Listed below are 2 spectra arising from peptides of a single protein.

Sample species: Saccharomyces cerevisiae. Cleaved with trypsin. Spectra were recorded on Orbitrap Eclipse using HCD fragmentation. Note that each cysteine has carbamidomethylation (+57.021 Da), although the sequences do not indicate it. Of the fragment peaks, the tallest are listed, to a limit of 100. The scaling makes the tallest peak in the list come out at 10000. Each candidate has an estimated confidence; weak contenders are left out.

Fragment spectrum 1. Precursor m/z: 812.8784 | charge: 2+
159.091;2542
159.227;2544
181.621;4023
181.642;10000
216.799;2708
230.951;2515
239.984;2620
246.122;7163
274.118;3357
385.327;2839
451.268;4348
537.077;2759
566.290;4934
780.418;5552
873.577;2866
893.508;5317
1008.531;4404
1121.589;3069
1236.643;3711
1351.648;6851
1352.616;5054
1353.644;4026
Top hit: SWDNNDLTIDYLR (secure, 99%)
Interpreted peaks: a2 (246.122), y11 (1351.648), y6 (780.418), y7 (893.508), y4 (566.290), y8 (1008.531), y3 (451.268), y10 (1236.643), b2 (274.118), W immonium (159.091)

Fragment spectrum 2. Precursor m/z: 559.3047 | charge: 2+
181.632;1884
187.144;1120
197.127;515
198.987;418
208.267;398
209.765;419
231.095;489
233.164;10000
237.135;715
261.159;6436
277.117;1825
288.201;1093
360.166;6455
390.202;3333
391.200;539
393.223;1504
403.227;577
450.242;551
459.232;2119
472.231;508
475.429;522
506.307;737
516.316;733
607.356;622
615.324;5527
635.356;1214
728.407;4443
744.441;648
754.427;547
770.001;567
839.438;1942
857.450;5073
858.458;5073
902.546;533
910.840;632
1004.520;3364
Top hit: IFEIGVVHGF (secure, 99%)
Interpreted peaks: a2 (233.164), y3 (360.166), b2 (261.159), y6 (615.324), y8 (857.450), y8 isotope (858.458), y7 (728.407), y9 (1004.520), b3 (390.202), y4 (459.232), y8-H2O (839.438), internal FE (277.117), internal GVVH (393.223), internal VH (237.135)

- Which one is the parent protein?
  FAS1 domain-containing protein YLR001C (YLR001C, Q07895).

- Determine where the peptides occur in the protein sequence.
  IFEIGVVHGF (302-311), SWDNNDLTIDYLR (507-519).

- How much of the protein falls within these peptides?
  covered=23; length=862 residues; coverage=3%